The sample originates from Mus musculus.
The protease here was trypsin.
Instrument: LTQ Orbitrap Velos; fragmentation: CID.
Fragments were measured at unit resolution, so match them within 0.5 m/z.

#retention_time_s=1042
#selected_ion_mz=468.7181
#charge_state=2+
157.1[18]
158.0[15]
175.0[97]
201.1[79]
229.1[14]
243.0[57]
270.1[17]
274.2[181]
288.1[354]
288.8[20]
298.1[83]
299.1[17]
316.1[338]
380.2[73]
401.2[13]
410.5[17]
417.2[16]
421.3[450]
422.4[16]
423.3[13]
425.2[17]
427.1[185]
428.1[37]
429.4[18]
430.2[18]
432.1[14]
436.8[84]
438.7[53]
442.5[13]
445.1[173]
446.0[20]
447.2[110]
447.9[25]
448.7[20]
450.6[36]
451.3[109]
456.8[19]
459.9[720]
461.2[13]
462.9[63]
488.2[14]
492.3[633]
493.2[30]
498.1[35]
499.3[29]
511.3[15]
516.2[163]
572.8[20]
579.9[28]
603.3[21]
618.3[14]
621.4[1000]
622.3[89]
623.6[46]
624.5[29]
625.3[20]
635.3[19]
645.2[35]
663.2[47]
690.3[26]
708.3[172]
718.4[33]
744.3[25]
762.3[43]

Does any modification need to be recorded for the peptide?
Yes; N-ethylmaleimide on C1.

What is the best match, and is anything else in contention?
C(+125.05)SEAFVR, confident

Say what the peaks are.
621.4 is y5, 459.9 is p-H2O 2+, 492.3 is y4, 421.3 is y3, 288.1 is a2, 316.1 is b2, 427.1 is b3-H2O, 274.2 is y2, 445.1 is b3, 708.3 is y6, 516.2 is b4, 175.0 is y1, 622.3 is y5 isotope, 298.1 is b2-H2O, 201.1 is a1, 663.2 is b5, 762.3 is b6, 498.1 is b4-H2O, 645.2 is b5-H2O, 493.2 is y4 isotope, 690.3 is y6-H2O, 744.3 is b6-H2O, 603.3 is y5-H2O, 446.0 is b3 isotope, 422.4 is y3 isotope

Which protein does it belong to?
Carnitine O-palmitoyltransferase 2, mitochondrial (Cpt2, P52825), residues 512 to 518.

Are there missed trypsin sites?
There are none.

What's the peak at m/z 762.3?
m/z 762.3 represents b6, namely the first 6 residues (CSEAFV), charge 1+.

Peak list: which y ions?
y1, y2, y3, y4, y5 and y6.